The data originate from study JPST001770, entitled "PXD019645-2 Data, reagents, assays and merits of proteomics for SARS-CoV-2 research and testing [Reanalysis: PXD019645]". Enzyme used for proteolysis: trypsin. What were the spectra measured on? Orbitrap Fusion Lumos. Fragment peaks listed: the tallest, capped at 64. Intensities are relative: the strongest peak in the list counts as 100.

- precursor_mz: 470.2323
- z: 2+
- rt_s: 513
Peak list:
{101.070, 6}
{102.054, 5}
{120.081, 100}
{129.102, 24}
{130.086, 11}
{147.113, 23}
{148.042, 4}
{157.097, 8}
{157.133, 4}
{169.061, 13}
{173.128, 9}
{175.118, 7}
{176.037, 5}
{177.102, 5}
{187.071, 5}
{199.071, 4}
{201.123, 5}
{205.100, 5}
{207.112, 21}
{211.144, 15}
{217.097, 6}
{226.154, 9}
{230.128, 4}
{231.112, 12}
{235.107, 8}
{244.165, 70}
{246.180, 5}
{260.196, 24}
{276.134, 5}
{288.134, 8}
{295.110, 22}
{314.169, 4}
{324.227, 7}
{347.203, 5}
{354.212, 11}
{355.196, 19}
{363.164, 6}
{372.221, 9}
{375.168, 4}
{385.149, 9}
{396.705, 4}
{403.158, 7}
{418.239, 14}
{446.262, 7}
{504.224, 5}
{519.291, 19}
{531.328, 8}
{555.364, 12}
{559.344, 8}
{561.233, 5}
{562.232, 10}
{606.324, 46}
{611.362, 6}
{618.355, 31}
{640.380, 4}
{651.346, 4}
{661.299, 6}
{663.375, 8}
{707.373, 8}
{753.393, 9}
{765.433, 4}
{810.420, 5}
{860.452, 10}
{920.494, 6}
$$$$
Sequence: EGFSFQPK
Reliability: confident
Mods: none
Molecular formula: C44H62N10O13
Calculated mass: 938.4498 Da
Precursor mass error: +0.3 ppm
Explained intensity: 57%
Bond coverage: 7 of 7
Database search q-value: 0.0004
Order taken from the database: none
Explained peaks: 101.070 Imm-Q | 102.054 a_1 | 120.081 Imm-F | 129.102 y_1-18 | 130.086 y_1-17 | 147.113 y_1 | 169.061 b_2-18 | 187.071 b_2 | 207.112 internal FS-28 | 217.097 internal FS-18 | 226.154 y_2-18 | 235.107 internal FS | 244.165 y_2 | 276.134 internal FQ | 354.212 y_3-18 | 355.196 y_3-17 | 363.164 internal SFQ | 372.221 y_3 | 396.705 y_7-18^2 | 403.158 b_4-18 | 519.291 y_4 | 606.324 y_5 | 753.393 y_6 | 810.420 y_7